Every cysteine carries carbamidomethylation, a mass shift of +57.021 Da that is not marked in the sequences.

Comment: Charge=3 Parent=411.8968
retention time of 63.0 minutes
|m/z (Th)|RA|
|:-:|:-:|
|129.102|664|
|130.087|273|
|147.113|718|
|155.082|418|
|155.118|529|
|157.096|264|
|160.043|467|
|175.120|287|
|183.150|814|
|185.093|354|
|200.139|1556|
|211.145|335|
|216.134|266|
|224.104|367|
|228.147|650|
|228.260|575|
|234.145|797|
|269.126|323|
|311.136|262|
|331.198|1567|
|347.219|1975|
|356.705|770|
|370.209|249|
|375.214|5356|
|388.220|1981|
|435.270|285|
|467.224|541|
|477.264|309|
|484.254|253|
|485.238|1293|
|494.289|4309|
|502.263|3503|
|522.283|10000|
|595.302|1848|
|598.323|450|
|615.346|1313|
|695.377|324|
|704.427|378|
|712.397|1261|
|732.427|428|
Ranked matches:
  RAFFPLNGPSK - 99%
Modifications: none; Chemical formula: C58H88N16O14; Calculated monoisotopic mass: 1232.6666 Da; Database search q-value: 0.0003
Fragment ions: 129.102 = y1-18, 130.087 = y1-17, 147.113 = y1, 155.082 = internal GP, 157.096 = y3-18^2, 183.150 = internal PL-28, 185.093 = internal PS, 211.145 = internal PL, 216.134 = y2-18, 228.147 = b2, 234.145 = y2, 269.126 = internal NGP, 331.198 = y3, 347.219 = a3, 356.705 = y7^2, 370.209 = y4-18, 375.214 = b3, 388.220 = y4, 484.254 = y5-18, 485.238 = y5-17, 494.289 = a4, 502.263 = y5, 522.283 = b4, 598.323 = y6-17, 615.346 = y6, 695.377 = y7-17, 704.427 = a6, 712.397 = y7, 732.427 = b6

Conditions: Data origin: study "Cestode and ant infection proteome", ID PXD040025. The sample comes from Temnothorax nylanderi. Peptides were generated by digestion with trypsin. Acquisition details: instrument Q Exactive HF, fragmentation HCD.